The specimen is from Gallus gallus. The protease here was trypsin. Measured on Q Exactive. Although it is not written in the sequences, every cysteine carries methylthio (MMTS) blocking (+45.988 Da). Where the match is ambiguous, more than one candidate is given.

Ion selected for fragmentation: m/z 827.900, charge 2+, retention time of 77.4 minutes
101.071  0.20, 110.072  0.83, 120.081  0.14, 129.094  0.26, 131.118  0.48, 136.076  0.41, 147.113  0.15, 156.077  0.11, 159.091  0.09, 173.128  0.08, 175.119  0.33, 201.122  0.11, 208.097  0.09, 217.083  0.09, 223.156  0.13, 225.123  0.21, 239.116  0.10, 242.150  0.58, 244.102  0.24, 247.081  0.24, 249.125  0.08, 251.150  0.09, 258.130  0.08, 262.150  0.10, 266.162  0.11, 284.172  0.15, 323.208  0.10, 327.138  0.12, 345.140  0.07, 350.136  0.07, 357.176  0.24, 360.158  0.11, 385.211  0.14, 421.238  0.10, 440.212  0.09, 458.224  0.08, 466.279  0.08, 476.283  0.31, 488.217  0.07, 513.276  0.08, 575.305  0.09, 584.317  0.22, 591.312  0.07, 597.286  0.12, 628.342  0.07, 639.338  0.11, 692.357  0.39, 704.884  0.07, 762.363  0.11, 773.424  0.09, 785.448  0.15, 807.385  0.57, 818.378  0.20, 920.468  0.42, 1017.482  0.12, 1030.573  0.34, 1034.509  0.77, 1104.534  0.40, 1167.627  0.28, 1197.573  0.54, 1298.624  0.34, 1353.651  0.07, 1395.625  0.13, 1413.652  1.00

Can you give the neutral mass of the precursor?
1653.785 Da, from (m/z − 1.00728) × 2.

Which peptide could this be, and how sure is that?
LQDTYNLDTDTLSR [99%]

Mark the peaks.
101.071: imm(Q), 136.076: imm(Y), 173.128: int(LS-CO), 175.119: y1, 201.122: int(LS), 217.083: int(DT), 225.123: b2-NH3, 242.150: b2, 262.150: y2, 345.140: int(QDT), 357.176: b3, 440.212: b4-H2O, 458.224: b4, 476.283: y4, 591.312: y5, 692.357: y6, 807.385: y7, 920.468: y8, 1017.482: y9-NH3, 1034.509: y9, 1197.573: y10, 1298.624: y11, 1413.652: y12

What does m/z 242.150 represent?
Ion: b2. m/z: 242.150. Corresponds to the first 2 residues (LQ), charge 1+.